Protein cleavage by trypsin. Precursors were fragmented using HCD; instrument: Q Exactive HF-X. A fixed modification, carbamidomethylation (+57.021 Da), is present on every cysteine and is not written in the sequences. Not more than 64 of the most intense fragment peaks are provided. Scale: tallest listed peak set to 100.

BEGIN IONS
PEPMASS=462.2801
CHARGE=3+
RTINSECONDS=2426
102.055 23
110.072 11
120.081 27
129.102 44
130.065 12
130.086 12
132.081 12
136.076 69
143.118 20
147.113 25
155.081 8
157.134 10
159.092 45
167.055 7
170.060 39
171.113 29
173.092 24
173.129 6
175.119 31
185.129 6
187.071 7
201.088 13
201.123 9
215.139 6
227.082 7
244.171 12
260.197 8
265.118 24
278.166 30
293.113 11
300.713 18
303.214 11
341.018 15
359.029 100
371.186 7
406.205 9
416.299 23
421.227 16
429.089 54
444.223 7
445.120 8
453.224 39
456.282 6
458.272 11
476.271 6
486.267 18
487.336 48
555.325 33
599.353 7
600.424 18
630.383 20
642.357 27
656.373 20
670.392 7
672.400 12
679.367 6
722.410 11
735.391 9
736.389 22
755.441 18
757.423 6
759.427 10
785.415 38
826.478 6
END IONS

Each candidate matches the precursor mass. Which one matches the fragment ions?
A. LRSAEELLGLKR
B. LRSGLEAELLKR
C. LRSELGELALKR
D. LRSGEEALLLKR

The peptide is LRSELGELALKR (C). In terms of matched b and y ions, the counts are 3 for A, 4 for B, 11 for C and 3 for D.

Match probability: 99%
Peak assignments:
- 487.34: y4
- 785.42: b7
- 175.12: y1
- 102.06: imm E
- 416.30: y3
- 656.37: b6
- 300.71: y5++
- 486.27: b4
- 600.42: y5
- 244.17: y4++
- 303.21: y2
- 599.35: b5
- 476.27: b9-H2O++
- 456.28: prec-H2O+++
- 757.42: a7
Looks chimeric with: VALSPPVSR (2+), giving b2 171.11, y4 458.27, y5 555.33, y6 642.36, y7 755.44, y8 826.48